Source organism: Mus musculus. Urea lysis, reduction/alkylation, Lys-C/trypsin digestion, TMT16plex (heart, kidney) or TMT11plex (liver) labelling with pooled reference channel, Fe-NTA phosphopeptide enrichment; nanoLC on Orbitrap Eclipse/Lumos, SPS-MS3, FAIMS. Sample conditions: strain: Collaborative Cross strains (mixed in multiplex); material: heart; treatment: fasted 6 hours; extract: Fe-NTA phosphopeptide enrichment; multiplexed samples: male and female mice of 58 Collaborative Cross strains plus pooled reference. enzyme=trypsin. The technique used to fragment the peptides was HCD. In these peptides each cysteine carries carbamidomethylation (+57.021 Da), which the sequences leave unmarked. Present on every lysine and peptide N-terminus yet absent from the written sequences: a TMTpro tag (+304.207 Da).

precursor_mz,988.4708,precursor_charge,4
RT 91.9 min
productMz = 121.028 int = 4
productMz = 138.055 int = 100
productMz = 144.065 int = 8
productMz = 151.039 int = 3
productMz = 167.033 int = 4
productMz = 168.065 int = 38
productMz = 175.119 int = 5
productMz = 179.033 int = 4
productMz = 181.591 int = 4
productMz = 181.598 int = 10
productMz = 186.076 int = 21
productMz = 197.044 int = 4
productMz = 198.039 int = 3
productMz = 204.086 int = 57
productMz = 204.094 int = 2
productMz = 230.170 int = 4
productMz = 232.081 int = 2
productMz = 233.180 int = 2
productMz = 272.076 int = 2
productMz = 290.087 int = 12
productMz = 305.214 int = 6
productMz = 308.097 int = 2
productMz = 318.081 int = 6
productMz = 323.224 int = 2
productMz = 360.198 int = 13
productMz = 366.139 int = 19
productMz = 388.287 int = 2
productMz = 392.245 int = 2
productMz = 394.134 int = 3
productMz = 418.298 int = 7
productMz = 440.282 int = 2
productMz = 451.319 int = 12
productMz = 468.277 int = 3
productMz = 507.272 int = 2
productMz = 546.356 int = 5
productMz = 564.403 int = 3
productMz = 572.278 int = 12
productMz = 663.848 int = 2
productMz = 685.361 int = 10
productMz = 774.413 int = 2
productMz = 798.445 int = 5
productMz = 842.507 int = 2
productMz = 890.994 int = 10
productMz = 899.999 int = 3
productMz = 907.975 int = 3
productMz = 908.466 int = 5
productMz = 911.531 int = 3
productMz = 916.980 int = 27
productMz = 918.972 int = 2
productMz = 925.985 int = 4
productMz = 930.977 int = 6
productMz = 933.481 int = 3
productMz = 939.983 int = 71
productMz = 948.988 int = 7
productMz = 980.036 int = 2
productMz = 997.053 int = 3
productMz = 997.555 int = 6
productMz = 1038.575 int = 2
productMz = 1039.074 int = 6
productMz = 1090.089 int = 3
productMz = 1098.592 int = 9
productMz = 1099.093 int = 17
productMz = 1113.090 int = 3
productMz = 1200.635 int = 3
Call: YTGNASALLILPDQGR with an N-glycan of about 1956 Da, composition not settled, taking the precursor as the M+2 isotope peak
Confidence in the match: 90%
Peak labels:
- y1, 175.119
- y3, 360.198
- y5, 572.278
- y6, 685.361
- y7, 798.445
- y8, 911.531
- b1, 468.277
- a1, 440.282
- HexNAc fragment oxonium, 138.055
- HexNAc fragment oxonium, 144.065
- HexNAc-2H2O oxonium, 168.065
- HexNAc-H2O oxonium, 186.076
- HexNAc oxonium, 204.086
- HexHexNAc oxonium, 366.139
- Y4 3+, 908.466
- Y0 2+, 997.053
- Y1 2+, 1098.592
- whole tag, 305.214
- Y0 2+ M+1, 997.555
- Y1 2+ M+1, 1099.093